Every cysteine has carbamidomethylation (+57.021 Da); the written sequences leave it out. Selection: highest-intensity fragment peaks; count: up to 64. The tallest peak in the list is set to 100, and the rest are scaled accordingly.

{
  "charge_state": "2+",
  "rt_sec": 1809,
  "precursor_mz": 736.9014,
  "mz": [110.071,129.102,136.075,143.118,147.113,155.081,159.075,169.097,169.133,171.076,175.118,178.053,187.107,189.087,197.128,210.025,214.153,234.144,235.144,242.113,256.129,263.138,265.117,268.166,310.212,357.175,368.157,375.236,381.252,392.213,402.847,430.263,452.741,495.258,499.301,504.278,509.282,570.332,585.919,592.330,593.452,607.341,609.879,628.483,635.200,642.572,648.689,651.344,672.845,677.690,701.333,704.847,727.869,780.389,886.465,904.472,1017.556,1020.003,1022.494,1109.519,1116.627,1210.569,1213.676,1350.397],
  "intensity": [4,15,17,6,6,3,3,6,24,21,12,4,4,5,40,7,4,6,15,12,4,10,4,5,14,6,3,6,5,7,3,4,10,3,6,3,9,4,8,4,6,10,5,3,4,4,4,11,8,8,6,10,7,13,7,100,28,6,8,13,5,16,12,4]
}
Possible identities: {"STAPVLPTNTVSSAK": "99%"}
Mods: none; Molecular formula: C63H109N17O23; Calculated monoisotopic mass: 1471.7882 Da; Precursor mass error: +0.0 ppm; Matched intensity: 44%; Bond coverage: 8 of 14; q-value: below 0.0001; Source protein: Myocardin-related transcription factor B (Mrtfb, P59759); Protein's organism: Mus musculus; Neutral mass: 1471.788 Da
Fragment matches: 129.102 (y1-H2O+), 147.113 (y1+), 171.076 (b2-H2O+), 189.087 (b2+), 242.113 (b3-H2O+), 268.166 (APV internal), 310.212 (PVL internal), 357.175 (b4+), 392.213 (y4+), 452.741 (y9++), 509.282 (y10++), 592.330 (y6+), 607.341 (y12++), 886.465 (y9-H2O+), 904.472 (y9+), 1017.556 (y10+), 1116.627 (y11+), 1213.676 (y12+)

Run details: The sample derives from Mus musculus. Enzyme used for proteolysis: trypsin. Fragment spectra were generated by HCD and measured on Orbitrap Eclipse.